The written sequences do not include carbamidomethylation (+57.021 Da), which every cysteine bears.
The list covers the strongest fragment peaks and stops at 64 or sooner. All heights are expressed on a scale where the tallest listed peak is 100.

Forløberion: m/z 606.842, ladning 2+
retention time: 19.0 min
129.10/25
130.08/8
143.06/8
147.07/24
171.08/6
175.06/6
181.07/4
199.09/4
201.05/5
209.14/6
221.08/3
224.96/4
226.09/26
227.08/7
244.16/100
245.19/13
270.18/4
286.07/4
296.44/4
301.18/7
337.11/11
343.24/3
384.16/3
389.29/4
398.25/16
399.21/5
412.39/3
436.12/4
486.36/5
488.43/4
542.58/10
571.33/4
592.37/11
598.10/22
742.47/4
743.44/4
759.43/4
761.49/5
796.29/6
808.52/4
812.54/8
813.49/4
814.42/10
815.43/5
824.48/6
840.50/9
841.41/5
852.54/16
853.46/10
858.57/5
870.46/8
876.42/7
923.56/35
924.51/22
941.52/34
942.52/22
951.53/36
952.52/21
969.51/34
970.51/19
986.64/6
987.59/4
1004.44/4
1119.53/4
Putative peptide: EPQVRPYVPK [0.99]
Elemental formula: C56H89N15O15
Bonds covered: 7 of 9
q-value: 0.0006
Neutral mass: 1211.669 Da
Residues whose order the peaks leave open: R5-Y7
Peaks accounted for: y2 at 244.16 | b8-H2O at 951.53 | a8 at 941.52 | b8 at 969.51 | y2-H2O at 226.09 | y1-H2O at 129.10 | y1 at 147.07 | precursor-H2O^2 at 598.10 | b8 M+1 at 970.51 | b7-H2O at 852.54 | b5-H2O at 592.37 | b3-H2O at 337.11 | y9^2 at 542.58 | y7-H2O at 840.50 | b7 at 870.46 | b2-H2O at 209.14 | y8 at 986.64 | y7 at 858.57 | y6-NH3 at 742.47 | y6 at 759.43 | b4-H2O at 436.12 | y8 M+1 at 987.59 | y4-H2O at 488.43 | a2 at 199.09 | y3 at 343.24

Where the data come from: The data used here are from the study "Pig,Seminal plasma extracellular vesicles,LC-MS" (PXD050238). The sample was obtained from Sus scrofa domesticus. Sample conditions: strain: Yorkshire; material: seminal plasma extracellular vesicles; extract: ultracentrifugation-isolated vesicles, urea lysis, FASP trypsin digest. Digestion enzyme: trypsin. Instrument: Orbitrap Fusion (fragmentation by HCD). Fragment tolerance: 0.5 m/z.